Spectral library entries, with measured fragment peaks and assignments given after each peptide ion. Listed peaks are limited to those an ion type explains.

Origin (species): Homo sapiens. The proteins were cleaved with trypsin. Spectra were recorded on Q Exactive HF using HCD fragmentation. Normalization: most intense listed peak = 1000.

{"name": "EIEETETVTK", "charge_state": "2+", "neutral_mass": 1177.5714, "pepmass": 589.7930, "ions": [[215.1393,1000,"a2+"],[936.4525,452,"y8+"],[248.1607,412,"y2+"],[678.3666,393,"y6+"],[448.2762,299,"y4+"],[807.4096,275,"y7+"],[147.1130,264,"y1+"],[225.1243,259,"b2-H2O+"],[129.1024,246,"y1-H2O+"],[241.0821,193,"EE-H2O internal"],[259.0919,161,"EE internal"],[577.3174,161,"y5+"],[918.4385,161,"y8-H2O+"],[231.0979,147,"ET internal"],[347.2299,146,"y3+"],[789.3992,143,"y7-H2O+"],[243.1342,135,"b2+"],[130.0865,128,"y1-NH3+"],[213.0874,123,"ET-H2O internal"],[201.1243,92,"TV internal"],[354.1655,88,"b3-H2O+"]]}
ID confidence: 0.99